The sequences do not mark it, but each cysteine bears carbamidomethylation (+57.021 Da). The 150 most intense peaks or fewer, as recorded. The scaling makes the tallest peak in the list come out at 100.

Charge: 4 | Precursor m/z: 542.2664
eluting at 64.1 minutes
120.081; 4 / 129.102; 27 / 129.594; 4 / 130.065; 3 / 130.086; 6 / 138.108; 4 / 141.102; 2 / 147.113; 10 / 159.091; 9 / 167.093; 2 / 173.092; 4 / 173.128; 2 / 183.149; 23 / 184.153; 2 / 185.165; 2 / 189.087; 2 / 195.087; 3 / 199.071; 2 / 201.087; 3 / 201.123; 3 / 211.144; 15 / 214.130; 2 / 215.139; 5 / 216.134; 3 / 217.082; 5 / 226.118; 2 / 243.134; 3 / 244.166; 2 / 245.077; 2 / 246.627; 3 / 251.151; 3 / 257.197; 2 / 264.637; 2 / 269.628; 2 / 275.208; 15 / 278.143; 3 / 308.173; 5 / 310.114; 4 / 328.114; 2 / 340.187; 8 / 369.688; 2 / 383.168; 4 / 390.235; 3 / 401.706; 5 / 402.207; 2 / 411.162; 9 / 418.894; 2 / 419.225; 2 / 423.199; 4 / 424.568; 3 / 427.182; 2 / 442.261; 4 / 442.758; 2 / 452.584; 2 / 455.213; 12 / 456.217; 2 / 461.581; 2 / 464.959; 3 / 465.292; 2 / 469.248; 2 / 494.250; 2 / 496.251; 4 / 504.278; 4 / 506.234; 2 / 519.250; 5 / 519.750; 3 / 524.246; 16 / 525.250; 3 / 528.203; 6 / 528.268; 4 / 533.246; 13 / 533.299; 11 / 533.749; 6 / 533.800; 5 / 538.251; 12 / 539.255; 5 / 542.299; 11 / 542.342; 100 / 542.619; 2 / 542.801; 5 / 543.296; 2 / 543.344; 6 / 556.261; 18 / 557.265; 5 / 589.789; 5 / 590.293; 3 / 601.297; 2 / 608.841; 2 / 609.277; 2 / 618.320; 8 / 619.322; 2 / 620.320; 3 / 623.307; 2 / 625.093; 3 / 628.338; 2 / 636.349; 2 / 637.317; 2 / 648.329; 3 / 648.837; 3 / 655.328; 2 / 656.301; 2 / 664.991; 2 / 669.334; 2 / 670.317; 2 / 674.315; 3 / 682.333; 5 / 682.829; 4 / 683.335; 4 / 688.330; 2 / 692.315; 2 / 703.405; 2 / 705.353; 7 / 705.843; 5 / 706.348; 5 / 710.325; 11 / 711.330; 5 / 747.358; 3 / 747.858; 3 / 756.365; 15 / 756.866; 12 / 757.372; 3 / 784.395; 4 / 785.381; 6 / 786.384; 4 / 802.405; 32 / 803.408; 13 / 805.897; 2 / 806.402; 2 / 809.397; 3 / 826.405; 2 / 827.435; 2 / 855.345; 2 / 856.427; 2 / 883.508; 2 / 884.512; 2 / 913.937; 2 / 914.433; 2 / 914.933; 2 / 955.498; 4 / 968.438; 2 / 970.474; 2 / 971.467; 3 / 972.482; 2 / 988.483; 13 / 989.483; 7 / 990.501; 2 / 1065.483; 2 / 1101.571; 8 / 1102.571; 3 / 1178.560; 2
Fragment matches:
129.102  y1-H2O
129.594  y2-NH3++
130.086  y1-NH3
138.108  y2++
147.113  y1
159.091  imm W
167.093  int(GH-CO)
173.128  int(TV-CO)
183.149  a2
184.153  a2 M+1
189.087  int(DT-CO)
195.087  int(GH)
199.071  int(DT-H2O)
201.123  int(TV)
211.144  b2
215.139  int(LE-CO)
217.082  int(DT)
243.134  int(LE)
245.077  int(ED)
251.151  int(HL)
257.197  y2-H2O
275.208  y2
308.173  int(GHL)
310.114  int(DGH)
340.187  b3
390.235  y3
401.706  y7++
402.207  y7++ M+1
411.162  int(TDGH)
423.199  int(DGHL)
455.213  b4
456.217  b4 M+1
494.250  int(GHLW)
504.278  y4
524.246  b10-H2O++
528.203  int(PSNND)
528.268  a5
533.246  b10++
533.749  b10++ M+1
538.251  b5-H2O
539.255  b5-H2O M+1
556.261  b5
557.265  b5 M+1
589.789  b11++
590.293  b11++ M+1
601.297  y5-NH3
618.320  y5
619.322  y5 M+1
637.317  b6-H2O
648.329  y11++
648.837  y11++ M+1
655.328  b6
656.301  int(PSNNDK)
688.330  y6-NH3
705.353  y6
705.843  y12++
706.348  y12++ M+1
747.358  y13-H2O++
747.858  y13-NH3++
784.395  y7-H2O
785.381  y7-NH3
786.384  y7-NH3 M+1
802.405  y7
803.408  y7 M+1
805.897  y14++
806.402  y14++ M+1
856.427  y15++
913.937  y16++
914.433  y16++ M+1
914.933  y16++ M+2
970.474  y8-H2O
988.483  y8
989.483  y8 M+1
1065.483  b10
1101.571  y9
1102.571  y9 M+1
1178.560  b11
Putative IDs:
1. PLEDTVTDGHLWPSNNDKK [secure, 99%]
Calculated monoisotopic mass: 2165.0389 Da; Precursor error: -1.1 ppm; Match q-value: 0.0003; Source protein: Ankyrin-1-like isoform X1 (LOC113497879, A0A7E5VYS0); Protein positions: 881-899; Species: Trichoplusia ni; Precursor neutral mass: 2165.036 Da; Order not shown by the fragments: P1-L2, G9-H10

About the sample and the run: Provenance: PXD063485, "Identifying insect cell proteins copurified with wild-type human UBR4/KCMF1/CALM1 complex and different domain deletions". The sample analysed here came from Trichoplusia ni. Conditions of this sample: strain: High Five cells; material: purified recombinant human UBR4/KCMF1/CALM1 complex with copurified insect proteins; extract: HisTrap affinity and size-exclusion purification. Protein digestion was performed with trypsin. Spectra were acquired by HCD fragmentation; the instrument was Orbitrap Exploris 480.